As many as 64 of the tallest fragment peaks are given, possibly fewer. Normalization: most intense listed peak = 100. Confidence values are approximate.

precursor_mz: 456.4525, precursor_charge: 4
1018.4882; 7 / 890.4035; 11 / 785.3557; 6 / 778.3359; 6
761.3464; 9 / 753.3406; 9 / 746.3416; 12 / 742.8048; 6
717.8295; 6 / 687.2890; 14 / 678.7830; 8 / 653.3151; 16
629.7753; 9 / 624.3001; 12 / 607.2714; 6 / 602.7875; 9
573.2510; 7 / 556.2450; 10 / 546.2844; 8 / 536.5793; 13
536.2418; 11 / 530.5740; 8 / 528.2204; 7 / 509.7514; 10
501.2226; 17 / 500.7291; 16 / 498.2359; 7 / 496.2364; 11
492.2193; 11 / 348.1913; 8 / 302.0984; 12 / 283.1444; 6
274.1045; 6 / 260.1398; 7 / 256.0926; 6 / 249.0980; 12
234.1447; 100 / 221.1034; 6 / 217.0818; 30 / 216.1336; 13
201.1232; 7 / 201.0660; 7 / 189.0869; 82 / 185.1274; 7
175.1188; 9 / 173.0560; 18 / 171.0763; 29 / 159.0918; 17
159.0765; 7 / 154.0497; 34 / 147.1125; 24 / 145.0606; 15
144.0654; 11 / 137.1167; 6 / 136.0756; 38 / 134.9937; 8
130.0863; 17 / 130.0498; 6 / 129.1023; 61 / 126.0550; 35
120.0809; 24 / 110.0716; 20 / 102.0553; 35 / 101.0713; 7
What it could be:
- SEN[Deamidated]GETWKEHQFDSK (high)
Modifications: deamidation on N3 | Intensity explained: 62% | Cleavages seen: 13 of 14 | Protein match: Ankyrin-3 (ANK3, Q12955) | Location: 1082-1096 | Species: Homo sapiens
Ion assignments:
147.1125  y(1)
234.1447  y(2)
496.2364  y(4)
624.3001  y(5)
761.3464  y(6)
890.4035  y(7)
1018.4882  y(8)
509.7514  y(8)++
602.7875  y(9)++
653.3151  y(10)++
717.8295  y(11)++
746.3416  y(12)++
536.2418  y(13)+++
217.0818  b(2)
492.2193  b(12)+++
129.1023  y(1)-H2O
130.0863  y(1)-NH3
216.1336  y(2)-H2O
607.2714  y(5)-NH3
189.0869  a(2)
145.0606  internal N[Deamidated]G-CO
173.0560  internal N[Deamidated]G
302.0984  internal EN[Deamidated]G
528.2204  internal HQFD
101.0713  imm Q
102.0553  imm E
110.0716  imm H
120.0809  imm F
159.0918  imm W
536.5793  y(13)+++ iso1

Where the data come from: organism=Homo sapiens. The digestion used trypsin. The peptide ions were fragmented by HCD.